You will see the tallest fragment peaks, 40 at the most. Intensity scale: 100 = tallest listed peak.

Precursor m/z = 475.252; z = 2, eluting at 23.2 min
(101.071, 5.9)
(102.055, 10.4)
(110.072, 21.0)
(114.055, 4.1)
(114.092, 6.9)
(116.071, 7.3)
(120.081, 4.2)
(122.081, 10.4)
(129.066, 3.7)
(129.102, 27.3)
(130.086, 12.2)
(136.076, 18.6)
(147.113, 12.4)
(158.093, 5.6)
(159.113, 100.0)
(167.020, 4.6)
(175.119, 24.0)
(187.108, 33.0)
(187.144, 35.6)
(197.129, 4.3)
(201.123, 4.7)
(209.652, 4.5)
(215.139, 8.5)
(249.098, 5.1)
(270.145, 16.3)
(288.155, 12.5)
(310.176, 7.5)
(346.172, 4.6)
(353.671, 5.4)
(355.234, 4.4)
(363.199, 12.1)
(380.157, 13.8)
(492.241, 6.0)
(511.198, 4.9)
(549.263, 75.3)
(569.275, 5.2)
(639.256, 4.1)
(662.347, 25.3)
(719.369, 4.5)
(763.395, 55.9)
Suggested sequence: SVTLGETSR
Estimated confidence: 99%
Modified residues: none; Theoretical neutral mass: 948.4876 Da; Share of listed intensity explained: 69%; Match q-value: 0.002; Source protein: UPAR/Ly6 domain-containing protein (BOX15_Mlig026439g1, A0A267DFP4); Location: 58-66; Taxon: Macrostomum lignano; Residues whose order the peaks leave open: S1-V2, T7-S8
Interpreted peaks: 175.12 y(1)+; 363.20 y(3)+; 492.24 y(4)+; 549.26 y(5)+; 662.35 y(6)+; 763.40 y(7)+; 187.11 b(2)+; 288.16 b(3)+; 158.09 y(1)-NH3+; 346.17 y(3)-NH3+; 270.15 b(3)-H2O+; 159.11 a(2)+; 187.14 int(TL-CO); 197.13 int(TL-H2O); 201.12 int(VT); 215.14 int(TL); 102.06 immonium E

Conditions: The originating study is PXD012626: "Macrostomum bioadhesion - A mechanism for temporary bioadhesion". Species sampled: Macrostomum lignano. Recorded for this sample: strain: DV1. Protein cleavage by trypsin. Instrument used: Q Exactive. Fragmentation used: HCD.